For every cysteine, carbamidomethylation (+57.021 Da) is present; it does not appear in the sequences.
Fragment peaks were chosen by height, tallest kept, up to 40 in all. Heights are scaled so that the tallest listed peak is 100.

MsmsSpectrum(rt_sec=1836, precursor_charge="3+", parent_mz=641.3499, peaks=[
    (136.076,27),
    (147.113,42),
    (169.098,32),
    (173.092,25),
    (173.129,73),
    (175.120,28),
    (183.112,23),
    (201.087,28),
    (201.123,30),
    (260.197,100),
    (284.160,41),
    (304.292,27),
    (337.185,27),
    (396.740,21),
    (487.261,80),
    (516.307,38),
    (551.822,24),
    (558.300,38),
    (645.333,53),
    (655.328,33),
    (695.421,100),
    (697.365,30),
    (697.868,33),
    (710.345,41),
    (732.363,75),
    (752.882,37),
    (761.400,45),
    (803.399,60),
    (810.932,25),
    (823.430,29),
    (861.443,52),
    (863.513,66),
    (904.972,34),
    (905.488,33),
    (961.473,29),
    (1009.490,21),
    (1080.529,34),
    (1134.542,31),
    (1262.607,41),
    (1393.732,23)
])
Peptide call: ISTVQTTATDRPIYDIK, probability 90%
Modifications: none; Theoretical neutral mass: 1921.0157 Da; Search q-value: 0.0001; From protein: Peptidyl-prolyl cis-trans isomerase (TGGT1_270560, A0A125YV50); Location: 168-184; Species: Toxoplasma gondii; Order taken from the database: T6-D15
Peaks accounted for: [(136.076, "immonium Y"), (147.113, "y1"), (173.129, "a2"), (183.112, "b2-H2O"), (201.123, "b2"), (260.197, "y2"), (284.160, "b3-H2O"), (697.365, "y12^2"), (697.868, "y12^2 isotope"), (752.882, "y13-NH3^2"), (761.400, "y13^2"), (810.932, "y14^2"), (904.972, "y16^2"), (1393.732, "y12")]

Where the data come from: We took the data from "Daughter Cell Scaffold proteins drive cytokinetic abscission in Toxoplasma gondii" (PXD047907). Species sampled: Toxoplasma gondii GT1. Experimental condition: material: tachyzoites. The digesting enzyme was trypsin. Mass spectrometer: Q Exactive.